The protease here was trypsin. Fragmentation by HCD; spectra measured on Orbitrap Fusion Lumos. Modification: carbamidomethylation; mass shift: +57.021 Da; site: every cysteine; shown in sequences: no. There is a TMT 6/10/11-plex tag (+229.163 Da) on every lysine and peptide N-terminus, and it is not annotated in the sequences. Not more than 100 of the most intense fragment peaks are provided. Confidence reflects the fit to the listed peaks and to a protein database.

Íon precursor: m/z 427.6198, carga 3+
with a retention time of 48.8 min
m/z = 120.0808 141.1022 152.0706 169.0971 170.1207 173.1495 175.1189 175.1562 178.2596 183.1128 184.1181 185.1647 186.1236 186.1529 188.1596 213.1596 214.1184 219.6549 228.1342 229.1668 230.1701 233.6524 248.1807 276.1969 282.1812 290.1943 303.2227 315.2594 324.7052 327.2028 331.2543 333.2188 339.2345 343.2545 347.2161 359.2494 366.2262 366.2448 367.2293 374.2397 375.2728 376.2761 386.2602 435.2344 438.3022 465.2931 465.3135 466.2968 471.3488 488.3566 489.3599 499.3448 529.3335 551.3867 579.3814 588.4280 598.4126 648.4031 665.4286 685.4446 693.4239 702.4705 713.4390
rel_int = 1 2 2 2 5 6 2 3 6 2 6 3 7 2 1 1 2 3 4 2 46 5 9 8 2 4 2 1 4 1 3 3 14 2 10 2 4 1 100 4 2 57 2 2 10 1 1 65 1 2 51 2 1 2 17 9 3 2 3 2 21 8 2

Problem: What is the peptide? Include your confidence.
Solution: {"HVLNVLK": "near certain"}

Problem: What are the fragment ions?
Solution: y(1) 376.28, y(2) 489.36, y(3) 588.43, y(4) 702.47, b(1) 367.23, b(1) 2+ 184.12, b(2) 466.30, b(2) 2+ 233.65, b(3) 579.38, b(3) 2+ 290.19, b(4) 693.42, b(4) 2+ 347.22, y(1)-NH3 359.25, y(2)-H2O 471.35, y(4)-NH3 685.44, a(1) 339.23, a(2) 438.30, a(3) 551.39, a(4) 665.43, int VL-CO 185.16, int NV-CO 186.12, int VL 213.16, int NV 214.12, int LN 228.13, int VLN 327.20, whole tag 230.17

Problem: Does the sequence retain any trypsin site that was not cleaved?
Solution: There are none.